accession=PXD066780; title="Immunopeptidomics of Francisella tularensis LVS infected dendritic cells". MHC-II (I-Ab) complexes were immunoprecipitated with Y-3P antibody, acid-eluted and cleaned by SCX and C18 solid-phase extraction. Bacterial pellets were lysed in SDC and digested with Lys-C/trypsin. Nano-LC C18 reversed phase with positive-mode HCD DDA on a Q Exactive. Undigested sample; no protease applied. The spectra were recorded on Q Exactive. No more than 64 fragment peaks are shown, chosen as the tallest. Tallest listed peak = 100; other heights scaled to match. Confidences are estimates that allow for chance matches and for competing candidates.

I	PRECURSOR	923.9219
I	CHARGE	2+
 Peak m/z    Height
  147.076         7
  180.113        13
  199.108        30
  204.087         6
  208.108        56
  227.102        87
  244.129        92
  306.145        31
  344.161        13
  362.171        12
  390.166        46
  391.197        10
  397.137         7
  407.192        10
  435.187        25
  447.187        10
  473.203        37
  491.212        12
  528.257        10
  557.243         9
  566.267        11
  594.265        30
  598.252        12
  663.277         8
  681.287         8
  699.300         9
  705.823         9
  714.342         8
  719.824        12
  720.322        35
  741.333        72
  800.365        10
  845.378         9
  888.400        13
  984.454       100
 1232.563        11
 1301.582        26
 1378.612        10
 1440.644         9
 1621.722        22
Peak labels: {"147.076": "y1", "208.108": "b2-H2O", "227.102": "y2-NH3", "244.129": "y2", "306.145": "b3-NH3", "390.166": "internal PEY", "391.197": "y3", "435.187": "b4-NH3", "491.212": "internal PEYT", "528.257": "y4", "566.267": "y11 2+", "598.252": "b5-NH3", "699.300": "b6-NH3", "719.824": "b14-H2O 2+", "720.322": "b14-NH3 2+", "800.365": "y8", "845.378": "b7-H2O", "984.454": "y10", "1232.563": "y12", "1301.582": "b13-H2O", "1378.612": "y13-NH3", "1621.722": "y15"}
Matches: {"QPPEYTFPSGSGAHFPQ": 0.99}
Chemical formula: C85H115N21O26; Calculated monoisotopic mass: 1845.8322 Da; Mass error: -1.6 ppm; Bond coverage: 9 of 16; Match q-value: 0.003; Protein match: Phosphatidylinositol 4-kinase type 2-alpha (Pi4k2a, Q2TBE6); Position in protein: 14-30; Species: Mus musculus; Neutral mass: 1845.829 Da